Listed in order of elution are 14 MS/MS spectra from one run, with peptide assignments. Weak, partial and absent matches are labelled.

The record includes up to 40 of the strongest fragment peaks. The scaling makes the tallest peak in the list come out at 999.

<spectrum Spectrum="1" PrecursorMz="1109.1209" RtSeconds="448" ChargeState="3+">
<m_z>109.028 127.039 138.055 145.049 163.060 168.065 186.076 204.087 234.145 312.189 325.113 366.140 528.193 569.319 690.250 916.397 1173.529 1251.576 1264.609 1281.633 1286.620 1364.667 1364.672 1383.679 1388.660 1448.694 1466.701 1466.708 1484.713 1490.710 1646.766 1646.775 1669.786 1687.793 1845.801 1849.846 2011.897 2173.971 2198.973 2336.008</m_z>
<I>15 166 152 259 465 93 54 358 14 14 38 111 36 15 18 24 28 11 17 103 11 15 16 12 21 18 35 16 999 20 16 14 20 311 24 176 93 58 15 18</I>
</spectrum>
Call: TPIGTVSYNDSK with an N-glycan of about 2044 Da, composition not settled
Confidence in the match: probable, 90%
Measured neutral mass: 3324.341 Da
Ion assignments: [(1484.713, "Y1"), (204.087, "HexNAc oxonium"), (1687.793, "Y2"), (1849.846, "Y3"), (138.055, "HexNAc fragment oxonium"), (366.140, "HexHexNAc oxonium"), (1281.633, "Y0"), (168.065, "HexNAc-2H2O oxonium"), (2011.897, "Y4"), (2173.971, "Y5"), (186.076, "HexNAc-H2O oxonium"), (528.193, "Hex2HexNAc oxonium"), (569.319, "b6"), (234.145, "y2"), (312.189, "b3")]

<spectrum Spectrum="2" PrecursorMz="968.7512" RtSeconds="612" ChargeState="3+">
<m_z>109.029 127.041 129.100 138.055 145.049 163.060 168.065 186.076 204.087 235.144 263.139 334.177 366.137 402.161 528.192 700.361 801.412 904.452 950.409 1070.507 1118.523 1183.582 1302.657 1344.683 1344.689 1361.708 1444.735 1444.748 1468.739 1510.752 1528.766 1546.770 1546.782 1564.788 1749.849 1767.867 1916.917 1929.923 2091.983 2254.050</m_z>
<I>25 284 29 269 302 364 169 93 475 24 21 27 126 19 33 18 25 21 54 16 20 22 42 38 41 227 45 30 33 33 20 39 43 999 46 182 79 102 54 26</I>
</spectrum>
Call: VYALN[+1540.5285]TTLDHSK selected as M+2
Confidence in the match: probable, 90%
Mods: an N-glycan of composition HexNAc2Hex7 on N5 | Monoisotopic mass: 2901.2272 Da | Backbone bonds with an ion: 4 of 11 | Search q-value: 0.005 | Measured neutral mass: 2903.232 Da (M+2 peak)
Ion assignments: [(1564.788, "Y1"), (204.087, "HexNAc oxonium"), (138.055, "HexNAc fragment oxonium"), (1361.708, "Y0"), (1767.867, "Y2"), (168.065, "HexNAc-2H2O oxonium"), (366.137, "HexHexNAc oxonium"), (1929.923, "Y3"), (186.076, "HexNAc-H2O oxonium"), (2091.983, "Y4"), (528.192, "Hex2HexNAc oxonium"), (334.177, "b3"), (2254.050, "Y5"), (801.412, "y7"), (235.144, "a2"), (263.139, "b2"), (700.361, "y6")]

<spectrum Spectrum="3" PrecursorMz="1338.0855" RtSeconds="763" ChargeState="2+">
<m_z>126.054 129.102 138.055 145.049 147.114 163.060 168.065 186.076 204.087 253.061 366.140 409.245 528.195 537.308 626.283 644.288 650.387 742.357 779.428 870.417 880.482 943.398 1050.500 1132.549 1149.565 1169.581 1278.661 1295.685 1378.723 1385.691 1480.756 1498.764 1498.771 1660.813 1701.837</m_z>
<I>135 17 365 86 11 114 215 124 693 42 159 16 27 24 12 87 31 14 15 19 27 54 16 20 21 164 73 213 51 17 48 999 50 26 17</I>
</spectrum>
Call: LSN[+1378.4757]TTELQYVK selected as M+1
Confidence in the match: probable, 90%
Mods: an N-glycan of composition HexNAc2Hex6 on N3 | Monoisotopic mass: 2673.1526 Da | Backbone bonds with an ion: 7 of 10 | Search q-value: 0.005 | Measured neutral mass: 2674.156 Da (M+1 peak)
Ion assignments: [(1498.764, "Y1"), (204.087, "HexNAc oxonium"), (138.055, "HexNAc fragment oxonium"), (168.065, "HexNAc-2H2O oxonium"), (1295.685, "Y0"), (366.140, "HexHexNAc oxonium"), (186.076, "HexNAc-H2O oxonium"), (650.387, "y5"), (528.195, "Hex2HexNAc oxonium"), (880.482, "y7"), (537.308, "y4"), (1149.565, "b10"), (1132.549, "b10-NH3"), (870.417, "b8-NH3"), (129.102, "y1-H2O"), (1701.837, "Y2"), (1050.500, "b9"), (409.245, "y3"), (779.428, "y6"), (742.357, "b7-NH3"), (147.114, "y1")]

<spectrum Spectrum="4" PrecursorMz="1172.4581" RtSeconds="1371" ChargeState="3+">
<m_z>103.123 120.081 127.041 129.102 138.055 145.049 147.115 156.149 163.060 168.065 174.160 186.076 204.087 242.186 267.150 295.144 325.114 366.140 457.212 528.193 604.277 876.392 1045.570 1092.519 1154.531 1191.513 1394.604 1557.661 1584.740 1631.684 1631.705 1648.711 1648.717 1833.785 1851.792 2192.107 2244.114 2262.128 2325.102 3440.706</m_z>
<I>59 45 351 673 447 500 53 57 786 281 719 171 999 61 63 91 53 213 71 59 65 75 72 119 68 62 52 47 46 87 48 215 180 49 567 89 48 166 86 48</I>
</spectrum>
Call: FFYSNN[+1864.6342]GSQFYM[+15.9949]K selected as M+2
Confidence in the match: probable, 90%
Mods: an N-glycan of composition HexNAc2Hex9 on N6 and oxidation on M12 | Monoisotopic mass: 3512.3369 Da | Backbone bonds with an ion: 6 of 12 | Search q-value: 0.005 | Measured neutral mass: 3514.352 Da (M+2 peak)
Ion assignments: [(204.087, "HexNAc oxonium"), (129.102, "y1-H2O"), (1851.792, "Y1"), (138.055, "HexNAc fragment oxonium"), (168.065, "HexNAc-2H2O oxonium"), (1648.711, "Y0"), (366.140, "HexHexNAc oxonium"), (186.076, "HexNAc-H2O oxonium"), (295.144, "b2"), (876.392, "y7"), (457.212, "y3"), (604.277, "y4"), (267.150, "a2"), (1191.513, "y10"), (528.193, "Hex2HexNAc oxonium"), (147.115, "y1"), (120.081, "imm. F")]

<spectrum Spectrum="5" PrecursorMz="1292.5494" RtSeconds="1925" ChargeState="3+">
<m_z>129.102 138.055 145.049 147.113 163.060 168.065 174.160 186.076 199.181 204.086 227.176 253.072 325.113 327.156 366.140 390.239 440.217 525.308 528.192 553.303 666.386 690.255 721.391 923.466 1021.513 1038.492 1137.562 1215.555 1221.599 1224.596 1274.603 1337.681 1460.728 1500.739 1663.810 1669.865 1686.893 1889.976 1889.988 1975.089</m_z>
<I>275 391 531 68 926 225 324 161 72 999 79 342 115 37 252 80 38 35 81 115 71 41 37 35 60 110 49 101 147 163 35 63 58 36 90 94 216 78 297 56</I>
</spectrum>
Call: IIYYLSVDN[+2188.7398]STTAVK
Confidence in the match: probable, 90%
Mods: an N-glycan of composition HexNAc2Hex11 on N9 | Monoisotopic mass: 3874.6274 Da | Backbone bonds with an ion: 5 of 14 | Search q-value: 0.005 | Measured neutral mass: 3874.626 Da
Ion assignments: [(204.086, "HexNAc oxonium"), (138.055, "HexNAc fragment oxonium"), (129.102, "y1-H2O"), (366.140, "HexHexNAc oxonium"), (168.065, "HexNAc-2H2O oxonium"), (1686.893, "Y0"), (186.076, "HexNAc-H2O oxonium"), (553.303, "b4"), (528.192, "Hex2HexNAc oxonium"), (390.239, "b3"), (227.176, "b2"), (1889.976, "Y1"), (199.181, "a2"), (666.386, "b5"), (147.113, "y1"), (1021.513, "y10"), (1460.728, "y13"), (440.217, "int(IYY)"), (525.308, "a4")]

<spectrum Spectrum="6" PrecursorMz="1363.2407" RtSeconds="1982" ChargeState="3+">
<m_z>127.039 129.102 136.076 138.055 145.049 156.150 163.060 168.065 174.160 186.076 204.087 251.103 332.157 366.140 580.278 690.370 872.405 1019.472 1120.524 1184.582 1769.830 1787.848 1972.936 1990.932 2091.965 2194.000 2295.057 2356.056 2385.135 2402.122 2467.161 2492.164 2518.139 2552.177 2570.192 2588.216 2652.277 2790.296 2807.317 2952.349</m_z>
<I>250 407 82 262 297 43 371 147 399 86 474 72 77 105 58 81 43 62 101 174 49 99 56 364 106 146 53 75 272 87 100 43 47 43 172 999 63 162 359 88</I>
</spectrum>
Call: unidentified
Measured neutral mass: 4086.700 Da

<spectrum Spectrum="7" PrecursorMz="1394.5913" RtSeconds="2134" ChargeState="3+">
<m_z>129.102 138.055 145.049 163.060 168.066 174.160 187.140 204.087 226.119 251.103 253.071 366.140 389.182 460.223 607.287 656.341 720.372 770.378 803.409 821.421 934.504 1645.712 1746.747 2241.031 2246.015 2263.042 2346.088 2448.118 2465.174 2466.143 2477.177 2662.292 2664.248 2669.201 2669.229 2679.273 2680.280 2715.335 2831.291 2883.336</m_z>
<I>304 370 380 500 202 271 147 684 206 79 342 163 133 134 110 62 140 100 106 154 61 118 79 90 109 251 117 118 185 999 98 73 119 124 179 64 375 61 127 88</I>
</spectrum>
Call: none found
Measured neutral mass: 4180.752 Da

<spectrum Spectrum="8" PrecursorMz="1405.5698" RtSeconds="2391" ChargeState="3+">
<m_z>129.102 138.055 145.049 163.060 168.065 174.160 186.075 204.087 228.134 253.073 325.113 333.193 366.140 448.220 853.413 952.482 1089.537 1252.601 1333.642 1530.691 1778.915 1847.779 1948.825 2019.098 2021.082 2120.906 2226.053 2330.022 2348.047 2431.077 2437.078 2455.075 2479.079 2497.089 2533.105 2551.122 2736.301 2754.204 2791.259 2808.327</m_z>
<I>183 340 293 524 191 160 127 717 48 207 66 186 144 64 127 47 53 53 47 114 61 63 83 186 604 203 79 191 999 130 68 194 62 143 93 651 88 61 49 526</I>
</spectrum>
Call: NLTATSYDDDYHVYEIDWK, glycosylated (about 1867 Da of glycan, composition uncertain)
Confidence in the match: probable, 90%
Measured neutral mass: 4213.688 Da
Ion assignments: [(2348.047, "Y0"), (204.087, "HexNAc oxonium"), (2551.122, "Y1"), (138.055, "HexNAc fragment oxonium"), (2120.906, "y17"), (168.065, "HexNAc-2H2O oxonium"), (333.193, "y2"), (129.102, "y1-H2O"), (366.140, "HexHexNAc oxonium"), (853.413, "y6"), (186.075, "HexNAc-H2O oxonium"), (1948.825, "y15"), (448.220, "y3"), (1847.779, "y14"), (2754.204, "Y2"), (1089.537, "y8"), (1252.601, "y9"), (228.134, "b2"), (952.482, "y7")]

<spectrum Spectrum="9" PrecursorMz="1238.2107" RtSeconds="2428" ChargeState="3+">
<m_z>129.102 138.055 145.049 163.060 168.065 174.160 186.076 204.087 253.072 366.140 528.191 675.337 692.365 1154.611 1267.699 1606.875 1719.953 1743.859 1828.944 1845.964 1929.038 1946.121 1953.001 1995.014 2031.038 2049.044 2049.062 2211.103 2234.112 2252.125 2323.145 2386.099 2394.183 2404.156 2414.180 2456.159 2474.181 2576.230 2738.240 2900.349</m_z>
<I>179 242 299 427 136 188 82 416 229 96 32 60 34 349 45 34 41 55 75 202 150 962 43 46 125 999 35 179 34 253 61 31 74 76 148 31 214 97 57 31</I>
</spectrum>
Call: unassigned
Measured neutral mass: 3711.610 Da

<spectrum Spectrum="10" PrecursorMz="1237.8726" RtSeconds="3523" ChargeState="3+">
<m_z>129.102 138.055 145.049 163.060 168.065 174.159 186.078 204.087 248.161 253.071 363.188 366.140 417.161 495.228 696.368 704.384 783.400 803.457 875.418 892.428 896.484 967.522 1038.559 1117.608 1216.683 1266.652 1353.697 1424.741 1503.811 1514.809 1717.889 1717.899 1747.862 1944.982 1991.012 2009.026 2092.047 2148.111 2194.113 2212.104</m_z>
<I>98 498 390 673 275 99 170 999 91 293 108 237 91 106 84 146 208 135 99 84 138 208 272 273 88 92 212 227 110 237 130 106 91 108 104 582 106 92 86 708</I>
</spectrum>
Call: FISM[+15.9949]PSN[+1702.5813]VSNIVDLLDTK
Confidence in the match: probable, 90%
Mods: oxidation on M4 and an N-glycan of composition HexNAc2Hex8 on N7 | Monoisotopic mass: 3710.6000 Da | Backbone bonds with an ion: 7 of 17 | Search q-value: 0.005 | Measured neutral mass: 3710.596 Da
Ion assignments: [(204.087, "HexNAc oxonium"), (2212.104, "Y1"), (2009.026, "Y0"), (138.055, "HexNAc fragment oxonium"), (168.065, "HexNAc-2H2O oxonium"), (1117.608, "y10"), (366.140, "HexHexNAc oxonium"), (1514.809, "y14"), (186.078, "HexNAc-H2O oxonium"), (704.384, "y6"), (803.457, "y7"), (363.188, "y3"), (495.228, "b4"), (129.102, "y1-H2O"), (248.161, "y2"), (1216.683, "y11"), (892.428, "b8")]

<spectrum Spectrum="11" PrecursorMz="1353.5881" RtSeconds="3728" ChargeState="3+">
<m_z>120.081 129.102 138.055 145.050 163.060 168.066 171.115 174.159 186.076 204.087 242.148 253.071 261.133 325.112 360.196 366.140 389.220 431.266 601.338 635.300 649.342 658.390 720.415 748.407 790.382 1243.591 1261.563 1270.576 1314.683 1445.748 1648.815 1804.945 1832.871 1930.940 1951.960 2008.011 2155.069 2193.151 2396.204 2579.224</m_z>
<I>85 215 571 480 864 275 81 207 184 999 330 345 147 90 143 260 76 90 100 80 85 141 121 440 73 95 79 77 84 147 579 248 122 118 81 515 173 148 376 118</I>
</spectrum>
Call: GIAFPYVPDN[+1864.6342]NTFVNLGLNK selected as M+1
Confidence in the match: probable, 90%
Mods: an N-glycan of composition HexNAc2Hex9 on N10 | Monoisotopic mass: 4056.7608 Da | Backbone bonds with an ion: 7 of 19 | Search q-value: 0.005 | Measured neutral mass: 4057.742 Da (M+1 peak)
Ion assignments: [(204.087, "HexNAc oxonium"), (138.055, "HexNAc fragment oxonium"), (748.407, "b7"), (2396.204, "Y1"), (242.148, "b3"), (168.066, "HexNAc-2H2O oxonium"), (366.140, "HexHexNAc oxonium"), (1804.945, "y16"), (129.102, "y1-H2O"), (186.076, "HexNAc-H2O oxonium"), (2193.151, "Y0"), (1445.748, "y13"), (360.196, "int(PYV)"), (658.390, "y6"), (720.415, "a7"), (431.266, "y4"), (649.342, "b6"), (120.081, "imm. F"), (1951.960, "y17"), (171.115, "b2"), (389.220, "b4")]

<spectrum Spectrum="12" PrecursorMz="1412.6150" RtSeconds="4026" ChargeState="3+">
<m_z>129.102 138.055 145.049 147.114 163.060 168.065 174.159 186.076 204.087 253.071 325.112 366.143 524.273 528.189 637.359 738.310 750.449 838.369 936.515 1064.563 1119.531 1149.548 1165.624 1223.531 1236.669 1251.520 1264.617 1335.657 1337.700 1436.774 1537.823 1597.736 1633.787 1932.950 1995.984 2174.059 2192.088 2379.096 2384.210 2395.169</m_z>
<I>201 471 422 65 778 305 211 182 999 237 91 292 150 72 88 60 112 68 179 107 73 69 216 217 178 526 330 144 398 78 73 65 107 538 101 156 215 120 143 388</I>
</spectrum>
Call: YVYNDTVTATQWLIDYVK carrying about 2044 Da of N-glycan of unsettled composition
Confidence in the match: probable, 90%
Measured neutral mass: 4234.823 Da
Ion assignments: [(204.087, "HexNAc oxonium"), (138.055, "HexNAc fragment oxonium"), (1337.700, "y11"), (2395.169, "Y1"), (168.065, "HexNAc-2H2O oxonium"), (366.143, "HexHexNAc oxonium"), (1165.624, "y9"), (2192.088, "Y0"), (129.102, "y1-H2O"), (186.076, "HexNAc-H2O oxonium"), (936.515, "y7"), (1236.669, "y10"), (524.273, "y4"), (750.449, "y6"), (1064.563, "y8"), (637.359, "y5"), (1436.774, "y12"), (1537.823, "y13"), (528.189, "Hex2HexNAc oxonium"), (838.369, "b7-NH3"), (147.114, "y1"), (738.310, "b6-H2O")]

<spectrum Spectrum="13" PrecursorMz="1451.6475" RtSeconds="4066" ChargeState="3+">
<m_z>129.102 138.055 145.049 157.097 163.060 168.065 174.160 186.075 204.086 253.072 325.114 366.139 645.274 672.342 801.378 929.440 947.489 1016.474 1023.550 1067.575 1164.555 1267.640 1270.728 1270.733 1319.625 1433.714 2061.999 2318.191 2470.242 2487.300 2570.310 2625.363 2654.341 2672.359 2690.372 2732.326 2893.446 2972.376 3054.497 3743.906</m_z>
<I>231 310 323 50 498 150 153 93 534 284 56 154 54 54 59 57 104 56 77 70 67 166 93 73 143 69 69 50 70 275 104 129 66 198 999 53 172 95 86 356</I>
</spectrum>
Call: unidentified
Measured neutral mass: 4351.921 Da

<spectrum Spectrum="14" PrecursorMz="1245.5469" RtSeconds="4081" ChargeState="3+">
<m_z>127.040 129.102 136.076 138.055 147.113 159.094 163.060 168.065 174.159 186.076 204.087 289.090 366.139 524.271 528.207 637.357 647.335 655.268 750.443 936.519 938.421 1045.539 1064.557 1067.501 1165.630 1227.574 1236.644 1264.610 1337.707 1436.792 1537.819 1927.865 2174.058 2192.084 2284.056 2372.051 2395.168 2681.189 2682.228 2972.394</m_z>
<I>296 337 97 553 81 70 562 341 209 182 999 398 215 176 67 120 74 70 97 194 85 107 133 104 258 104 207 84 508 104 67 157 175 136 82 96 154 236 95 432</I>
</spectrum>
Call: YVYN[+1540.5285]DTVTATQWLIDYVK selected as M+2
Confidence in the match: probable, 90%
Mods: an N-glycan of composition HexNAc2Hex7 on N4 | Monoisotopic mass: 3731.6123 Da | Backbone bonds with an ion: 11 of 17 | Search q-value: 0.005 | Measured neutral mass: 3733.619 Da (M+2 peak)
Ion assignments: [(204.087, "HexNAc oxonium"), (138.055, "HexNAc fragment oxonium"), (1337.707, "y11"), (168.065, "HexNAc-2H2O oxonium"), (129.102, "y1-H2O"), (1165.630, "y9"), (366.139, "HexHexNAc oxonium"), (1236.644, "y10"), (936.519, "y7"), (186.076, "HexNAc-H2O oxonium"), (524.271, "y4"), (2395.168, "Y1"), (2192.084, "Y0"), (1064.557, "y8"), (637.357, "y5"), (1436.792, "y12"), (136.076, "imm. Y"), (750.443, "y6"), (938.421, "b8-H2O"), (147.113, "y1"), (159.094, "imm. W"), (655.268, "b5"), (1537.819, "y13")]

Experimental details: Cleavage enzyme: trypsin.